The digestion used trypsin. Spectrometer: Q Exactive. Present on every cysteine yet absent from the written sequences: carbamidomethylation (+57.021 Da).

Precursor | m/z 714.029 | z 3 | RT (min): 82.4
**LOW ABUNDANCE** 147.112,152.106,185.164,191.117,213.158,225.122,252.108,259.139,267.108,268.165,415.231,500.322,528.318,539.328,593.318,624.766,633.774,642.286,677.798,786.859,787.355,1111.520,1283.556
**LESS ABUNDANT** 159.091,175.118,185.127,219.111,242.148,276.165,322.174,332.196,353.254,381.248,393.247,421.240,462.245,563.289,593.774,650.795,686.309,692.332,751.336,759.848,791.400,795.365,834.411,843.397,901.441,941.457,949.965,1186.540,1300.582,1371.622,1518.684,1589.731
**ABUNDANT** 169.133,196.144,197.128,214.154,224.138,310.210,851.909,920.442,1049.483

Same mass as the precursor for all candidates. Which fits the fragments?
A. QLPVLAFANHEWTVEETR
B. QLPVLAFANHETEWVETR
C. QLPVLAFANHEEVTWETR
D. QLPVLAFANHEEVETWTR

Answer: D

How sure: 0.99
Assigned peaks:
159.091  immonium W
169.133  int. PV-CO
175.118  y1
185.127  int. LA
185.164  int. VL-CO
191.117  int. AF-CO
197.128  int. PV
213.158  int. VL
214.154  a2
219.111  int. AF
224.138  b2-H2O
225.122  b2-NH3
242.148  b2
252.108  int. NH
259.139  y2-NH3
267.108  int. HE
276.165  y2
310.210  int. LPV
322.174  b3-NH3
332.196  int. LAF
381.248  int. PVLA
421.240  b4-NH3
462.245  y3
528.318  int. PVLAF
563.289  y4
593.774  y9++
642.286  y10-NH3++
650.795  y10++
677.798  y11-NH3++
686.309  y11++
692.332  y5
751.336  y12-NH3++
759.848  y12++
786.859  y13-NH3++
787.355  y13-NH3++ 13C
791.400  y6
795.365  y13++
843.397  y14-NH3++
851.909  y14++
901.441  y15++
920.442  y7
941.457  y16-NH3++
949.965  y16++
1049.483  y8
1186.540  y9
1283.556  y10-NH3
1300.582  y10
1371.622  y11
1518.684  y12
1589.731  y13